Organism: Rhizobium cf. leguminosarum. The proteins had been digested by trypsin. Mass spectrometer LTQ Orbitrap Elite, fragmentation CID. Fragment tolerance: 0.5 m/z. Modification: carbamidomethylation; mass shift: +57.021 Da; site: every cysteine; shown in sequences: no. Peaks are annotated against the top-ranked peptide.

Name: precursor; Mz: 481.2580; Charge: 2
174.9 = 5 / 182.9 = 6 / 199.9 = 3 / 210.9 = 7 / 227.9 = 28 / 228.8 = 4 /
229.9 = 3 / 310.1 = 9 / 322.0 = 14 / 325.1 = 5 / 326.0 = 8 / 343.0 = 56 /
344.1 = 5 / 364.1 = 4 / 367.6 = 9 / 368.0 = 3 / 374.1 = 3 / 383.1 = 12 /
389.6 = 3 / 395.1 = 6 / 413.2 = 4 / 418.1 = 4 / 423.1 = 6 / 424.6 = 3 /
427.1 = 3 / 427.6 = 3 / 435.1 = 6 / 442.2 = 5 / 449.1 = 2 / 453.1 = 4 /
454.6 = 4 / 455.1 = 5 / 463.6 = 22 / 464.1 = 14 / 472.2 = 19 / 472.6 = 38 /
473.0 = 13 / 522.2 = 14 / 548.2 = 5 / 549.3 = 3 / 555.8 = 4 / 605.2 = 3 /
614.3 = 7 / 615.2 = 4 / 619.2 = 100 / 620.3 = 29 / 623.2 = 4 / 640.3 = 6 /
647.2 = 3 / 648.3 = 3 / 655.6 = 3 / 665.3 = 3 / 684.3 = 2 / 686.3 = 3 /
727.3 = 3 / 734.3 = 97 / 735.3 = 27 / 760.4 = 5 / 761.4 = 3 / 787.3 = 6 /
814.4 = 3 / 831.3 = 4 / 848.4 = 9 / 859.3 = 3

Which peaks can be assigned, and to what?
mz,ion
227.9,b2
310.1,y5^2+
322.0,y2
325.1,b3-H2O
326.0,b3-NH3
343.0,b3
367.6,y6^2+
423.1,b4-NH3
435.1,y3
472.6,precursor-H2O^2+
522.2,y4
619.2,y5
620.3,y5 13C
623.2,b6-NH3
640.3,b6
734.3,y6
735.3,y6 13C
787.3,b7
831.3,y7-NH3
848.4,y7

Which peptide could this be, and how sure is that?
LNDPSLFR
Conf.: very strong, 99%

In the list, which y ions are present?
y2, y3, y4, y5, y6 and y7.